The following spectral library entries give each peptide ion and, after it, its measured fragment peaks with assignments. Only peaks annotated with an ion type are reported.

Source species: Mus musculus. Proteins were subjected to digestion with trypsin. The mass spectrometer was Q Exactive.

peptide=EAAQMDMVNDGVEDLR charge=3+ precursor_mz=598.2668
101.071 0.091 <imm. Q>
102.055 0.138 <a1>
104.053 0.323 <imm. M>
112.087 0.053 <imm. R-NH3>
158.092 0.087 <y1-NH3>
173.092 0.113 <a2>
175.119 0.379 <y1>
183.076 0.088 <b2-H2O>
200.103 0.175 <int AQ>
201.087 0.096 <b2>
219.079 0.060 <int MD-CO>
230.077 0.111 <int ND>
245.076 0.061 <int ED>
247.074 0.135 <int MD>
254.113 0.119 <b3-H2O>
271.140 0.093 <int AAQ>
271.176 0.076 <y2-NH3>
288.203 1.000 <y2>
375.133 0.095 <int QMD>
382.172 0.151 <b4-H2O>
400.182 0.056 <b4>
403.230 0.129 <y3>
446.169 0.058 <int AQMD>
532.273 0.274 <y4>
628.241 0.088 <b6-H2O>
631.340 0.076 <y5>
646.249 0.085 <b6>
688.362 0.339 <y6>
803.386 0.122 <y7>
900.405 0.068 <y8-NH3>
917.429 0.197 <y8>
Certainty: 99%